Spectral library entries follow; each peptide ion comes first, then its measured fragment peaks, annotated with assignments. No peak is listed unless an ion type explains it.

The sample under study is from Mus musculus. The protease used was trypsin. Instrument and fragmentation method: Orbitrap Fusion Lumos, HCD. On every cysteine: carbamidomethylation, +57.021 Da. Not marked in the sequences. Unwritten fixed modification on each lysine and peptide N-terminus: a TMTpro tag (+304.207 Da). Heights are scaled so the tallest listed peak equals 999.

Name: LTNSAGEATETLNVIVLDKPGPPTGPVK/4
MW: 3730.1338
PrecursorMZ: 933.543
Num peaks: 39
155.082 108 PG internal
187.071 193 GE internal
213.087 102 TE-H2O internal
231.098 101 TE internal
305.215 432 whole tag
327.203 154 LNV internal
329.182 109 TLN internal
418.299 215 b1
451.321 477 y1
500.312 506 y7 2+
519.346 131 b2
548.338 279 DK internal
577.349 245 y9 2+
633.388 206 b3
647.442 391 y3
661.422 207 LDK internal
702.412 122 b4-H2O
704.464 351 y4
720.423 291 b4
760.490 250 VLDK internal
791.460 613 b5
793.503 421 y10 2+
848.482 286 b6
851.015 245 y11 2+
851.516 298 y11 2+ 13C
902.567 267 y6
907.557 182 y12 2+
908.059 303 y12 2+ 13C
957.091 180 y13 2+
957.592 360 y13 2+ 13C
977.524 631 b7
999.619 578 y7
1013.634 232 y14 2+
1048.561 663 b8
1056.639 195 y8
1149.609 228 b9
1153.692 999 y9
1278.651 205 b10
1361.686 103 b11-H2O
Certainty: 99%

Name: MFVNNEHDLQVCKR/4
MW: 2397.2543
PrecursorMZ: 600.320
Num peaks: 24
102.055 160 immonium E
110.071 594 immonium H
120.081 419 immonium F
175.119 310 y1
305.215 402 whole tag
408.260 126 a1
436.256 598 b1
453.921 336 y8 3+
554.336 580 y6 2+
583.323 999 b2
596.066 529 p-NH3 4+
596.315 283 p-NH3 4+ 13C
611.849 831 y7 2+
646.309 173 b8 2+
680.381 866 y8 2+
682.392 459 b3
744.899 148 y9 2+
796.436 273 b4
801.923 208 y10 2+
850.432 125 y11-NH3 2+
858.940 329 y11 2+
973.503 125 y13-NH3 2+
982.013 148 y13 2+
1039.522 359 b6
Certainty: 99%

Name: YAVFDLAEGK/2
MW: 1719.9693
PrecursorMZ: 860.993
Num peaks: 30
120.081 29 immonium F
136.076 28 immonium Y
305.215 402 whole tag
433.208 32 AVFD internal
440.283 311 a1
447.224 31 FDLA internal
451.320 324 y1
468.278 778 b1
508.342 653 y2
511.320 59 a2
539.315 825 b2
610.388 127 a3
619.372 67 y3-H2O
637.385 418 y3
638.384 701 b3
708.422 447 y4
757.455 66 a4
785.453 270 b4
821.507 515 y5
851.990 73 p-H2O 2+
900.480 999 b5
936.535 255 y6
1013.563 434 b6
1065.595 27 y7-H2O
1083.601 421 y7
1182.670 168 y8
1185.651 37 a8
1213.641 293 b8
1253.710 201 y9
1270.668 77 b9
Certainty: 99%

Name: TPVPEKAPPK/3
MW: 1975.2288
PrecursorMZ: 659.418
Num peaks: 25
305.215 227 whole tag
323.218 71 y3 2+
378.267 112 a1
406.262 671 b1
451.320 331 y1
504.347 31 KA internal
548.373 374 y2
574.388 152 a3
602.383 451 b3
630.895 214 b6 2+
645.426 999 y3
653.745 40 p-NH3 3+
666.413 364 b7 2+
687.934 605 y7 2+
714.940 33 b8 2+
716.463 194 y4
730.442 161 PEKA internal
737.468 36 y8 2+
785.995 261 y9 2+
828.477 55 b5
855.524 62 PVPEK internal
926.563 131 PVPEKA internal
1260.782 44 b6
1331.827 83 b7
1374.857 86 y7
Certainty: 99%

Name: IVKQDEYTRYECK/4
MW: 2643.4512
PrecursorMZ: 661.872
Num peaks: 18
136.076 279 immonium Y
305.215 653 whole tag
390.305 179 a1
418.299 684 b1
451.320 999 y1
475.340 283 b3 2+
517.368 220 b2
539.368 175 b4 2+
581.345 182 b9 3+
596.882 616 b5 2+
611.352 587 y2
710.040 182 y11 3+
726.861 774 y8 2+
740.393 230 y3
742.940 163 b7 2+
743.060 210 y12 3+
862.999 168 b9-NH3 2+
903.460 253 y4
Certainty: 99%

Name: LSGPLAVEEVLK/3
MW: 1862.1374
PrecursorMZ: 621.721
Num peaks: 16
229.118 39 VE internal
259.092 36 EE internal
305.214 93 whole tag
358.163 18 VEE internal
418.300 34 b1
451.320 999 y1
505.332 15 b2
562.354 79 b3
564.405 197 y2
663.474 44 y3
744.497 23 a5
772.492 70 b5
792.515 26 y4
843.528 126 b6
921.551 18 y5
942.594 47 b7
Certainty: 99%